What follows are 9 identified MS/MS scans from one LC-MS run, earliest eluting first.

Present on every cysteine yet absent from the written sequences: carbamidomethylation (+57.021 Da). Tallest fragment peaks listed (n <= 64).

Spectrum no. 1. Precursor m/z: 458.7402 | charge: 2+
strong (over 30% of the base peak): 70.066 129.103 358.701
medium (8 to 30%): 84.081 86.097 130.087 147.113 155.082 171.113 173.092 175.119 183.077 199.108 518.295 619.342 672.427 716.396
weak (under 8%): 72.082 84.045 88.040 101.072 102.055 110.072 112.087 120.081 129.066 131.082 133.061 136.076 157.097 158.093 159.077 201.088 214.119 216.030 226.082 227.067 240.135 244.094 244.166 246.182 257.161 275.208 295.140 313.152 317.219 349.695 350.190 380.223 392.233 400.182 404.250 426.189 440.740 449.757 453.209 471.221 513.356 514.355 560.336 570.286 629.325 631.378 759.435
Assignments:
m/z 147.113: y1
m/z 246.182: y2
m/z 317.219: y3
m/z 404.250: y4
m/z 518.295: y5
m/z 619.342: y6
m/z 716.396: y7
m/z 358.701: y7^2+
m/z 201.088: b2
m/z 129.103: y1-18
m/z 130.087: y1-17
m/z 349.695: y7-18^2+
m/z 350.190: y7-17^2+
m/z 183.077: b2-18
m/z 102.055: a1
m/z 173.092: a2
m/z 131.082: internal SA-28
m/z 159.077: internal SA
m/z 171.113: internal AV
m/z 199.108: internal PT
m/z 295.140: internal PTN-18
m/z 313.152: internal PTN
m/z 400.182: internal PTNS
m/z 471.221: internal PTNSA
m/z 570.286: internal PTNSAV
m/z 70.066: P immonium
m/z 72.082: V immonium
m/z 84.045: E-18 immonium
m/z 84.081: K-17 immonium
Possible sequences:
- EAPTNSAVK	0.99
PTMs: none; Calculated mass: 915.4662 Da; Error: -0.3 ppm; Share of listed intensity explained: 71%; Backbone bonds with an ion: 7 of 8; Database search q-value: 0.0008; Organism: Ectocarpus siliculosus

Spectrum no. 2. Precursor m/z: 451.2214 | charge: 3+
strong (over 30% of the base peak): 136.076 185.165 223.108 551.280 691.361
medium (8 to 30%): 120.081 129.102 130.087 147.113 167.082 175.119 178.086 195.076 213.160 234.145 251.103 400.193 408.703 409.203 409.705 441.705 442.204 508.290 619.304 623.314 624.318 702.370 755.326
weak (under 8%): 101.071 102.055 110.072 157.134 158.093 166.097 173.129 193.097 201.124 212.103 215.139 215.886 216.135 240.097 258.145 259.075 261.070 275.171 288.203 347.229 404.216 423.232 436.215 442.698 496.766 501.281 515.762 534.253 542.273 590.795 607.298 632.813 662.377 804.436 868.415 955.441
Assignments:
m/z 147.113: y1
m/z 234.145: y2
m/z 347.229: y3
m/z 702.370: y6
m/z 409.203: y7^2+
m/z 515.762: y9^2+
m/z 551.280: y10^2+
m/z 632.813: y11^2+
m/z 251.103: b2
m/z 129.102: y1-18
m/z 130.087: y1-17
m/z 216.135: y2-18
m/z 400.193: y7-18^2+
m/z 542.273: y10-18^2+
m/z 223.108: a2
m/z 102.055: E immonium
m/z 136.076: Y immonium
Possible sequences:
- SYAGRDPEELSK	0.99
PTMs: none; Calculated mass: 1350.6416 Da; Error: +0.6 ppm; Share of listed intensity explained: 42%; Backbone bonds with an ion: 8 of 11; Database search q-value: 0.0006; Organism: Ectocarpus siliculosus

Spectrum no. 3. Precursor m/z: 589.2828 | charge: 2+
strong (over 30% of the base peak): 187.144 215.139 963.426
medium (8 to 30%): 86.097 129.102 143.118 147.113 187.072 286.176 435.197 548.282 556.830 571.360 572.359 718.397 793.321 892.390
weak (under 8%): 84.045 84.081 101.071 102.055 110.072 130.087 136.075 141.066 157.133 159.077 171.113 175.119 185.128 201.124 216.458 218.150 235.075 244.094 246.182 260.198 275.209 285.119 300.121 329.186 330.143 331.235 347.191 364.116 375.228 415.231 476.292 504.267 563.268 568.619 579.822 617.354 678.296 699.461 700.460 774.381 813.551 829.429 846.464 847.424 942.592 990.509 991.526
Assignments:
m/z 147.113: y1
m/z 218.150: y2
m/z 347.191: y3
m/z 563.268: y5
m/z 678.296: y6
m/z 793.321: y7
m/z 892.390: y8
m/z 963.426: y9
m/z 215.139: b2
m/z 286.176: b3
m/z 129.102: y1-18
m/z 130.087: y1-17
m/z 201.124: y2-17
m/z 329.186: y3-18
m/z 187.144: a2
m/z 143.118: internal AV-28
m/z 157.133: internal LA-28
m/z 171.113: internal AV
m/z 185.128: internal LA
m/z 84.045: E-18 immonium
m/z 84.081: K-17 immonium
m/z 86.097: L/I immonium
m/z 102.055: E immonium
Possible sequences:
- TLAVDDSEEAK	0.99
PTMs: none; Calculated mass: 1176.5510 Da; Error: +0.0 ppm; Share of listed intensity explained: 62%; Backbone bonds with an ion: 8 of 10; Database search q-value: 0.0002; Organism: Ectocarpus siliculosus

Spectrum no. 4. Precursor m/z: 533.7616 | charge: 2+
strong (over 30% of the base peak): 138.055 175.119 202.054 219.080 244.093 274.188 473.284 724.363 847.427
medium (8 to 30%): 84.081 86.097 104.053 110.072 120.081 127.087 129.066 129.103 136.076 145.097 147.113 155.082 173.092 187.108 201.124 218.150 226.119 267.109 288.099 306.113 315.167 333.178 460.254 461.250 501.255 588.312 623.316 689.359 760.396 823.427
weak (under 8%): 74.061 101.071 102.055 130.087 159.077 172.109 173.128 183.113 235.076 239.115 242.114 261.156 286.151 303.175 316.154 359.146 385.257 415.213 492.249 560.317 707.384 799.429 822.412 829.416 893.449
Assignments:
m/z 175.119: y1
m/z 274.188: y2
m/z 460.254: y4
m/z 623.316: y5
m/z 724.363: y6
m/z 823.427: y7
m/z 129.066: b2
m/z 244.093: b3
m/z 101.071: a2
m/z 74.061: T immonium
m/z 136.076: Y immonium
Possible sequences:
- AGDVTYADVR	0.99
PTMs: none; Calculated mass: 1065.5091 Da; Error: -0.4 ppm; Share of listed intensity explained: 24%; Backbone bonds with an ion: 7 of 9; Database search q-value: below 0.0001; Organism: Ectocarpus siliculosus

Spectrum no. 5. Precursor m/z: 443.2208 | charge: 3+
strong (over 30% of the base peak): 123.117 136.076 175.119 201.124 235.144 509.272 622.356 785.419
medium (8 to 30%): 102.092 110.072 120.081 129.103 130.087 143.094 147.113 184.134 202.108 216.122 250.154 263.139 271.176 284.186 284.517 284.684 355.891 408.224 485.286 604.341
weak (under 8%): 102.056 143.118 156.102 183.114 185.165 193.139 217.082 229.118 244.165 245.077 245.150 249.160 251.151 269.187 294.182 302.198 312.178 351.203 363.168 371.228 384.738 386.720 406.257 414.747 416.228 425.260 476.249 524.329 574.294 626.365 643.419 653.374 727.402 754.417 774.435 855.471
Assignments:
m/z 175.119: y1
m/z 312.178: y2
m/z 425.260: y3
m/z 524.329: y4
m/z 653.374: y5
m/z 754.417: y6
m/z 855.471: y7
m/z 229.118: b2
m/z 201.124: a2
m/z 102.056: E immonium
m/z 110.072: H immonium
Possible sequences:
- DLDETTEVLHR	0.90
PTMs: none; Calculated mass: 1326.6416 Da; Error: -0.7 ppm; Share of listed intensity explained: 14%; Backbone bonds with an ion: 8 of 10; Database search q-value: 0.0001; Organism: Ectocarpus siliculosus
Apparently also in the isolation window: VYLTGGFK, charge 2, m/z 442.75; its peaks: y1 147.113, b2 263.139, y2 294.182, y3 351.203, y4 408.224, y5 509.272, y6 622.356, y7 785.419

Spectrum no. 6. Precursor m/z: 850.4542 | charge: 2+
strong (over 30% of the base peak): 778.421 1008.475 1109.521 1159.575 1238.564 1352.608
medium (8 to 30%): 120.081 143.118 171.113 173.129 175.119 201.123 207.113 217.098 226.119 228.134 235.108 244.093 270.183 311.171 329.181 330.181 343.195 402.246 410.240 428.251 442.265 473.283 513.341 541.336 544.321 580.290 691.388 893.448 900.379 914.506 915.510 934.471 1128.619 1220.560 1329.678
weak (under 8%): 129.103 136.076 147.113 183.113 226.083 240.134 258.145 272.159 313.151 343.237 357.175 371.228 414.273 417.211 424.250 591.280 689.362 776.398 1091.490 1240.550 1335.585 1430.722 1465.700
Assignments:
m/z 147.113: y1
m/z 689.362: y5
m/z 776.398: y6
m/z 934.471: y8
m/z 1159.575: y10
m/z 580.290: y10^2+
m/z 1329.678: y12
m/z 1430.722: y13
m/z 171.113: b2
m/z 270.183: b3
m/z 371.228: b4
m/z 428.251: b5
m/z 541.336: b6
m/z 129.103: y1-18
m/z 410.240: b5-18
m/z 143.118: a2
m/z 513.341: a6
m/z 240.134: internal VTG-18
m/z 258.145: internal VTG
m/z 272.159: internal TGL
m/z 313.151: internal PQS
m/z 357.175: internal QDL
Possible sequences:
- AVVTGLPQSASWQDLK	0.99
PTMs: none; Calculated mass: 1698.8941 Da; Error: -0.1 ppm; Share of listed intensity explained: 31%; Backbone bonds with an ion: 9 of 15; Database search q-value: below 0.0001; Organism: Ectocarpus siliculosus
Apparently also in the isolation window: FSLNETDDSFAAGGIR, charge 2, m/z 850.40; its peaks: y1 175.119, b2 235.108, y4 402.246, y5 473.283, y6 544.321, b5 591.280, y7 691.388, y8 778.421, y9 893.448, y10 1008.475, y11 1109.521, y12 1238.564, y13 1352.608, y14 1465.700

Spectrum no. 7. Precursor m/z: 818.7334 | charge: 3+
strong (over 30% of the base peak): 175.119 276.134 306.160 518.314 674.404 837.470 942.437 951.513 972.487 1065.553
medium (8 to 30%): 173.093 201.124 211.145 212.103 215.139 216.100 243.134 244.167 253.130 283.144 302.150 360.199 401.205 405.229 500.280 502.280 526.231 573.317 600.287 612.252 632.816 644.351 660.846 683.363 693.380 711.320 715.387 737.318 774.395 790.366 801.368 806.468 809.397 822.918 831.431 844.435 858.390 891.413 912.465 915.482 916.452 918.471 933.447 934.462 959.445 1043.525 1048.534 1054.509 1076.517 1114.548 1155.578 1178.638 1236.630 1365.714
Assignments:
m/z 175.119: y1
m/z 306.160: y2
m/z 405.229: y3
m/z 518.314: y4
m/z 674.404: y6
m/z 837.470: y7
m/z 951.513: y8
m/z 1065.553: y9
m/z 1178.638: y10
m/z 831.431: y16^2+
m/z 173.093: b2
m/z 1048.534: y9-17
m/z 774.395: y15-17^2+
m/z 822.918: y16-17^2+
m/z 302.150: b3-18
m/z 212.103: internal GPG
m/z 216.100: internal GGT
Possible sequences:
- ATFQSNSGPGNGGTINNYGVLVMR	0.90
PTMs: none; Calculated mass: 2453.1758 Da; Error: +1.1 ppm; Share of listed intensity explained: 42%; Backbone bonds with an ion: 11 of 23; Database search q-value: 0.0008; Organism: Ectocarpus siliculosus

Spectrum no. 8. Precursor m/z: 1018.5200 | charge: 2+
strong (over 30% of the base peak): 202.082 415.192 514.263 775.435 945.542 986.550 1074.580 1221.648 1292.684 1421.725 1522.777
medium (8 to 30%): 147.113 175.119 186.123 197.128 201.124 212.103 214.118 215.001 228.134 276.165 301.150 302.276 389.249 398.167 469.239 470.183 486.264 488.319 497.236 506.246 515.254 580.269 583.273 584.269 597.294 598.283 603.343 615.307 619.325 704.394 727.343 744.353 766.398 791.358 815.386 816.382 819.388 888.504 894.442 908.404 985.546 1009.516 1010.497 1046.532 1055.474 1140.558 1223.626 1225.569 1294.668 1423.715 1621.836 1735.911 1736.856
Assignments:
m/z 175.119: y1
m/z 276.165: y2
m/z 389.249: y3
m/z 488.319: y4
m/z 603.343: y5
m/z 704.394: y6
m/z 775.435: y7
m/z 888.504: y8
m/z 945.542: y9
m/z 1074.580: y10
m/z 1221.648: y11
m/z 1292.684: y12
m/z 1421.725: y13
m/z 1522.777: y14
m/z 1621.836: y15
m/z 202.082: b2
m/z 301.150: b3
m/z 415.192: b4
m/z 514.263: b5
m/z 615.307: b6
m/z 744.353: b7
m/z 815.386: b8
m/z 398.167: b4-17
m/z 497.236: b5-17
m/z 597.294: b6-18
m/z 598.283: b6-17
m/z 486.264: a5
m/z 1009.516: p-18^2+
m/z 186.123: internal NV-28
m/z 201.124: internal VT
m/z 214.118: internal NV
Possible sequences:
- SNVNVTEAFEGLATDVITR	0.99
PTMs: none; Calculated mass: 2035.0222 Da; Error: +1.6 ppm; Share of listed intensity explained: 66%; Backbone bonds with an ion: 17 of 18; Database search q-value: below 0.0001; Organism: Ectocarpus siliculosus

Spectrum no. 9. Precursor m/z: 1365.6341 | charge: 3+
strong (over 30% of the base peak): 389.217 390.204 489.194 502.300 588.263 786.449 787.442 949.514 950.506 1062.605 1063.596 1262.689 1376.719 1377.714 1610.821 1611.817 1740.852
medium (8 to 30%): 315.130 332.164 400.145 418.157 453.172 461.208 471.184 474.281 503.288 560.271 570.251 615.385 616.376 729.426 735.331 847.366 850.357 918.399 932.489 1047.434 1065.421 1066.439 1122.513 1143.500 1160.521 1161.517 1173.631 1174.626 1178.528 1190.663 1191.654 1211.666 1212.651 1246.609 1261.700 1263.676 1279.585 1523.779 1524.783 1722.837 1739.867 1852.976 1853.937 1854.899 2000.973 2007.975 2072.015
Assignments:
m/z 389.217: y4
m/z 502.300: y5
m/z 615.385: y6
m/z 729.426: y7
m/z 786.449: y8
m/z 949.514: y9
m/z 1062.605: y10
m/z 1190.663: y11
m/z 1261.700: y12
m/z 1376.719: y13
m/z 1523.779: y14
m/z 1610.821: y15
m/z 1739.867: y16
m/z 418.157: b5
m/z 489.194: b6
m/z 588.263: b7
m/z 735.331: b8
m/z 850.357: b9
m/z 1178.528: b12
m/z 1279.585: b13
m/z 932.489: y9-17
m/z 1173.631: y11-17
m/z 1722.837: y16-17
m/z 400.145: b5-18
m/z 471.184: b6-18
m/z 570.251: b7-18
m/z 1047.434: b11-18
m/z 1160.521: b12-18
m/z 1161.517: b12-17
m/z 560.271: a7
m/z 315.130: internal QDA
m/z 332.164: internal IAM[+15.9949]
m/z 461.208: internal AM[+15.9949]LE
m/z 1174.626: y11-17 isotope
m/z 1377.714: y13 isotope
m/z 1524.783: y14 isotope
m/z 1611.817: y15 isotope
Possible sequences:
- SSDGAAVFDNTITNM[+15.9949]QDAGIAM[+15.9949]LESFDAQIYGNIINGAK	0.99
PTMs: oxidation on M15 and oxidation on M22; Calculated mass: 4093.8885 Da; Error: -2.0 ppm; Share of listed intensity explained: 60%; Backbone bonds with an ion: 20 of 38; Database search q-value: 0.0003; Organism: Ectocarpus siliculosus

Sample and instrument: The sample originates from Ectocarpus siliculosus. The study surveys histone post-translational modifications in the brown alga Ectocarpus by mass spectrometry of gel-purified histones. It combines this census with ChIP-seq and RNA-seq of sporophyte and gametophyte generations to relate histone marks to generation-biased gene expression. The deposited runs are identification runs. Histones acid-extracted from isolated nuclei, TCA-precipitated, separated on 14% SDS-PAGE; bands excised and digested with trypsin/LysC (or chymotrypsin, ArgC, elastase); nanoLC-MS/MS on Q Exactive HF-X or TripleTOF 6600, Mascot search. Conditions of this sample: strain: Ec32; material: histones from isolated nuclei; extract: acid-extracted histones, SDS-PAGE gel band, protease digest. Cleavage enzyme: trypsin. Instrument: Q Exactive HF-X, HCD.